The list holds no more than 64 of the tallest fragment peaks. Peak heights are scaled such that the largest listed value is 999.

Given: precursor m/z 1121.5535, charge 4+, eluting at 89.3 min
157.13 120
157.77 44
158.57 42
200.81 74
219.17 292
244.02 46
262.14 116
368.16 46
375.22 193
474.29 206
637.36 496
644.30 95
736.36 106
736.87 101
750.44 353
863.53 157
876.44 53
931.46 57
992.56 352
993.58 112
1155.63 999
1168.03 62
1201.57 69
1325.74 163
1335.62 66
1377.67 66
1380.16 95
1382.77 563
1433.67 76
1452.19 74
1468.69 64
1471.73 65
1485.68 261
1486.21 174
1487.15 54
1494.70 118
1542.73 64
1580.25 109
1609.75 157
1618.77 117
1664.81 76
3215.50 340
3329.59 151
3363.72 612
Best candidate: ALPTTYEKGEYFAFLETYGTHYSSSGSLGGLYELIYVLDK
Probability correct: 90%
Modified residues: none
Elemental formula: C210H304N44O65
Matched intensity: 66%
From protein: Complement component C9 (C9, P02748)
Protein's organism: Homo sapiens
Ion assignments: 157.13 = a2, 262.14 = y2, 375.22 = y3, 474.29 = y4, 637.36 = y5, 736.36 = b13^2, 750.44 = y6, 863.53 = y7, 992.56 = y8, 1155.63 = y9, 1201.57 = b21-H2O^2, 1325.74 = y11, 1335.62 = b23^2, 1382.77 = y12, 1433.67 = y38^3, 1471.73 = b13, 1485.68 = b27-H2O^2, 1494.70 = b27^2, 1542.73 = b28-NH3^2, 1618.77 = b14, 1664.81 = b31^2, 3215.50 = b30

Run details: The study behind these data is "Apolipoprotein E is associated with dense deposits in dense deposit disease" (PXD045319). Biological source: Homo sapiens. Sample details: material: laser-microdissected glomeruli (FFPE kidney biopsy); clinical group: dense deposit disease. Protein digestion was performed with trypsin.